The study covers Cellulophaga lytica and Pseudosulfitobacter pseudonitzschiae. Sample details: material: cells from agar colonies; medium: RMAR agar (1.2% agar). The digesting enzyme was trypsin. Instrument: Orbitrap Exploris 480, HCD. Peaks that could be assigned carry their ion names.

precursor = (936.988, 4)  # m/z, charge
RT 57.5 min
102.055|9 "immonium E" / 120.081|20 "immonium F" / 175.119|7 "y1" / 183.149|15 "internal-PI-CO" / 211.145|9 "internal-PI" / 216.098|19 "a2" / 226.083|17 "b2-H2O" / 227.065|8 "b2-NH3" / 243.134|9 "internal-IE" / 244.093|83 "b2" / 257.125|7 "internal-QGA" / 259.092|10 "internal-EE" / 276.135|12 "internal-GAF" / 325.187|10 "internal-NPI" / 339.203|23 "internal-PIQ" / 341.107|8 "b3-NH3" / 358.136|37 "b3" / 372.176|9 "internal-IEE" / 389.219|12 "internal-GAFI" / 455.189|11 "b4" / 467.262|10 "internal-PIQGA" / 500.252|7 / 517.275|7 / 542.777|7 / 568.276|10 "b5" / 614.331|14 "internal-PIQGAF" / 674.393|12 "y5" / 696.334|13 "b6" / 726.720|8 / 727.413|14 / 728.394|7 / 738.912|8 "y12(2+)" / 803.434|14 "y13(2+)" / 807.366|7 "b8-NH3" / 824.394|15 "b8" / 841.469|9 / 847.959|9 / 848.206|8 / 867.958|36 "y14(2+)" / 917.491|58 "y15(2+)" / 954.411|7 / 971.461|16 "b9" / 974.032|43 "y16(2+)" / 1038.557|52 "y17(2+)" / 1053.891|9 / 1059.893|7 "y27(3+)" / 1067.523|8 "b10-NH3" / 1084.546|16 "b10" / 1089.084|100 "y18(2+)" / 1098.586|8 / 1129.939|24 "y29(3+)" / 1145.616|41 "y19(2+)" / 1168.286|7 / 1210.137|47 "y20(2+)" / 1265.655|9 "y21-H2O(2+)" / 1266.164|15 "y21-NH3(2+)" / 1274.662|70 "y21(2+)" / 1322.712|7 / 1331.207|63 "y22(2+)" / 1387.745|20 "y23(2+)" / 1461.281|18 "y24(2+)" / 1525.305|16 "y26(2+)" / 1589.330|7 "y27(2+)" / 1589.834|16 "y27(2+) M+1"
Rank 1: NENPIQGAFIIEELTELVEEAVLKEFDRITER 99%
Formula: C166H266N42O56; Calculated monoisotopic mass: 3743.9258 Da; Backbone bonds with an ion: 20 of 31; Protein match: Fused isobutyryl-CoA mutase (icmF, F0RHS9); Location: 991-1022; Taxon: Cellulophaga lytica; Measured neutral mass: 3743.923 Da; Residues whose order the peaks leave open: N1-E2, G7-A8, A21-D27, R28-E31